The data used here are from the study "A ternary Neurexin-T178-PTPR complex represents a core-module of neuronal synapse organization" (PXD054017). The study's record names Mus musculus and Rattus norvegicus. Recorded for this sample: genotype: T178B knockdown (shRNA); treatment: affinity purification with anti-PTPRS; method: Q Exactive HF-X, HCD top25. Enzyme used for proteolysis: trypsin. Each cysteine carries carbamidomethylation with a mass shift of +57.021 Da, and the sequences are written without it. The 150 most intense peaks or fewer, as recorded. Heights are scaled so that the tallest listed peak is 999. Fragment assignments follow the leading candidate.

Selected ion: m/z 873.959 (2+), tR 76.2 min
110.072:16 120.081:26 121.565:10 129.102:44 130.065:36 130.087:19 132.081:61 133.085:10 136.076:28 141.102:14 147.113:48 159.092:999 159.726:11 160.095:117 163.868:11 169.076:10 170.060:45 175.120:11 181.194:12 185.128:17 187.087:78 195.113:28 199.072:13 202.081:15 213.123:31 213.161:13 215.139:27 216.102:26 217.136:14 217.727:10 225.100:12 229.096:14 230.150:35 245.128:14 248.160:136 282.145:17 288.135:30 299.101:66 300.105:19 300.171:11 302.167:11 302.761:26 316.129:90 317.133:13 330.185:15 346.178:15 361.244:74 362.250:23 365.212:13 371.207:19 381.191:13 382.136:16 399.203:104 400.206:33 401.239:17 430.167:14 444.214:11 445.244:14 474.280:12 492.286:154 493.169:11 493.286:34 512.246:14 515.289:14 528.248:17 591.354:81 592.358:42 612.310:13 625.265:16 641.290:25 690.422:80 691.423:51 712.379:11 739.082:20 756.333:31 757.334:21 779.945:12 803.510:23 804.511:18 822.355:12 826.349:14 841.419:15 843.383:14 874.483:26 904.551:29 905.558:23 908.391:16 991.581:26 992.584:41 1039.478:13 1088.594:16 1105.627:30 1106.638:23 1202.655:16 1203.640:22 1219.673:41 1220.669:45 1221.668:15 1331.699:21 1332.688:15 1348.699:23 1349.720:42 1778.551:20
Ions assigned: 147.113 [y1 +K]; 248.160 [y2 +T]; 361.244 [y3 +L]; 492.286 [y4 +M]; 591.354 [y5 +V]; 690.422 [y6 +V]; 803.510 [y7 +I]; 904.551 [y8 +T]; 991.581 [y9 +S]; 1105.627 [y10 +N]; 1219.673 [y11 +N]; 213.123 [b2 +(+27.99)-AL]; 399.203 [b3 +W]; 528.248 [b4 +E]; 756.333 [b6 +NN]; 129.102 [y1-H2O]; 130.087 [y1-NH3]; 230.150 [y2-H2O]; 1088.594 [y10-NH3]; 1202.655 [y11-NH3]; 1331.699 [y12-NH3]; 195.113 [b2-H2O]; 381.191 [b3-H2O]; 625.265 [b5-NH3]; 1039.478 [b9-H2O]; 185.128 [a2]; 371.207 [a3]; 202.081 [int. NS]; 213.161 [int. IV]; 215.139 [int. TI]; 288.135 [int. WE-CO]; 300.171 [int. LW]; 316.129 [int. WE]; 330.185 [int. VVM]; 346.178 [int. MLT]; 401.239 [int. STIV]; 159.092 [imm. W]; 160.095 [imm. W isotope]; 317.133 [int. WE isotope]; 362.250 [y3 isotope]; 400.206 [b3 isotope]; 493.286 [y4 isotope]; 592.358 [y5 isotope]; 691.423 [y6 isotope]; 757.334 [b6 isotope]; 804.511 [y7 isotope]; 905.558 [y8 isotope]; 1106.638 [y10 isotope]; 1220.669 [y11 isotope]; 1221.668 [y11 2nd isotope]
Shortlist:
- (+27.99)-ALWENNSTIVVMLTK (confidence 80%)